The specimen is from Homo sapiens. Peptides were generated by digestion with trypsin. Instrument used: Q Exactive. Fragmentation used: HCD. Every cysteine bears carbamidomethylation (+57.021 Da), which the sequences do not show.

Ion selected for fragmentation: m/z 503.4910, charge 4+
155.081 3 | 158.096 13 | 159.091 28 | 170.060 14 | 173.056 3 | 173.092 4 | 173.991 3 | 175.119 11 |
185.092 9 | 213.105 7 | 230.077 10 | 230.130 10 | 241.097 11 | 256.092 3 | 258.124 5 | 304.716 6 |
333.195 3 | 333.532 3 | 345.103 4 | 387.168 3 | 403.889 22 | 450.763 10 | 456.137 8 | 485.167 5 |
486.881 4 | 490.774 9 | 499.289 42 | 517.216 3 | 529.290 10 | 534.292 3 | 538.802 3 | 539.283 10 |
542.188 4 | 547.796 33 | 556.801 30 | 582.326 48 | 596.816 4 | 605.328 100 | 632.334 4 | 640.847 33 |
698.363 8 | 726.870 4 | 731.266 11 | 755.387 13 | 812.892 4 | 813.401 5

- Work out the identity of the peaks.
  159.09 (imm(W)); 173.06 (internal-DG); 175.12 (y1); 185.09 (internal-PS); 230.08 (internal-DGG); 230.13 (a2); 258.12 (b2); 333.20 (y8+++); 333.53 (y8+++ isotope); 345.10 (internal-DGGD); 387.17 (b3); 403.89 (y10+++); 450.76 (y7++); 490.77 (y8-NH3++); 499.29 (y8++); 529.29 (y4); 547.80 (y9-H2O++); 556.80 (y9++); 596.82 (y10-NH3++); 605.33 (y10++); 632.33 (y11-NH3++); 640.85 (y11++); 698.36 (y12++); 726.87 (y13++); 731.27 (b7); 755.39 (y14++); 812.89 (y15++); 813.40 (y15++ isotope)

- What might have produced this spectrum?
  WAEDGGDAPS[Formyl]PSKRPWAR - 0.90

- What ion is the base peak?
  It is y10++ at m/z 605.328: the last 10 residues (PSPSKRPWAR), charge 2+.

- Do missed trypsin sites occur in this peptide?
  1, namely after K13.

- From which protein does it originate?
  Prolyl hydroxylase EGLN2 (EGLN2, Q96KS0), residues 121 to 138.